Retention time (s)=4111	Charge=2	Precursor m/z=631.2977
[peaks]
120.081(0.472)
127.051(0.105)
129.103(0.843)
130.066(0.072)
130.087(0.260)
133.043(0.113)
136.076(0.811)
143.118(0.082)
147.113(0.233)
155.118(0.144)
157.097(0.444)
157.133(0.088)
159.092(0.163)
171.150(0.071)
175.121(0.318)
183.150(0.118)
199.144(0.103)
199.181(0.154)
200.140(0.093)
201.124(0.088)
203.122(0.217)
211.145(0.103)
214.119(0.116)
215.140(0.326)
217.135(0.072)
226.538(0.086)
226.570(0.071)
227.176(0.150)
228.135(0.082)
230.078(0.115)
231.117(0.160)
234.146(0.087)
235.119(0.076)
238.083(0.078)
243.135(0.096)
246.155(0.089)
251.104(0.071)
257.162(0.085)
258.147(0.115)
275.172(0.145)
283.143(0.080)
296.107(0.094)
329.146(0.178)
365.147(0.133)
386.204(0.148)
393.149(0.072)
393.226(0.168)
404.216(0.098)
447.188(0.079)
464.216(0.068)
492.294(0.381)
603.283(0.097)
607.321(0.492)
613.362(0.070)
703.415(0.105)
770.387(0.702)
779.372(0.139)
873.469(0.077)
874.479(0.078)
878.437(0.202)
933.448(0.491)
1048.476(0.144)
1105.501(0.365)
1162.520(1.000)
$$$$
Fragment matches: 175.121: y1 +R; 246.155: y2 +A; 393.226: y3 +F; 492.294: y4 +V; 607.321: y5 +D; 770.387: y6 +Y; 933.448: y7 +Y; 1048.476: y8 +D; 1105.501: y9 +G; 1162.520: y10 +G; 157.097: b2 +VG; 214.119: b3 +G; 329.146: b4 +D; 129.103: a2; 230.078: int GGD; 120.081: immonium F; 136.076: immonium Y
Best match: VGGDYYDVFAR
Certainty: near certain
PTMs: none; Formula: C58H80N14O18; Calculated mass: 1260.5775 Da; Precursor error: +2.6 ppm; Share of listed intensity explained: 57%; Taxon: Fervidobacterium pennivorans

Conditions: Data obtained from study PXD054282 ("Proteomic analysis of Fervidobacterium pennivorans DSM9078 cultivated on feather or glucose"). The biological material was derived from Fervidobacterium pennivorans DSM 9078. Sample conditions: strain: DSM 9078; genome: CP003260. Proteins were digested with trypsin. Data acquired on Orbitrap Exploris 480.